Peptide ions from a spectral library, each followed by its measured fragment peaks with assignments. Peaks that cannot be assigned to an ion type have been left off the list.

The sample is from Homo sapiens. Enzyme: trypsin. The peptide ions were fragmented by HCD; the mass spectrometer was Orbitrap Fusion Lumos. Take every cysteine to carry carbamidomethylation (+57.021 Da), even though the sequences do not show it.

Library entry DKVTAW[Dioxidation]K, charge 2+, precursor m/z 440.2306
#1 129.102, 100.0 y1-H2O
#2 130.087, 11.5 y1-NH3
#3 147.113, 20.7 y1
#4 226.117, 29.0 b2-H2O
#5 244.128, 17.3 b2
#6 348.159, 21.4 y2-NH3
#7 365.186, 11.7 y2
#8 382.716, 11.0 y6(2+)
#9 436.213, 11.4 y3
#10 537.262, 48.8 y4
#11 636.331, 40.0 y5
Assignment confidence: 90%

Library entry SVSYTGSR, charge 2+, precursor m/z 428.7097
#1 136.075, 4.7 Imm-Y
#2 158.092, 2.1 y1-NH3
#3 159.112, 100.0 a2
#4 175.119, 3.9 y1
#5 187.107, 21.7 b2
#6 223.107, 7.4 internal SY-CO
#7 245.126, 1.7 y2-NH3
#8 251.102, 2.3 internal SY
#9 256.131, 2.2 b3-H2O
#10 274.138, 3.3 b3
#11 302.145, 2.3 y3-NH3
#12 319.172, 4.3 y3
#13 326.656, 3.5 y6-H2O(2+)
#14 385.191, 1.5 y7(2+)
#15 403.191, 4.0 y4-NH3
#16 420.218, 15.6 y4
#17 583.281, 9.5 y5
#18 670.313, 79.8 y6
Assignment confidence: 99%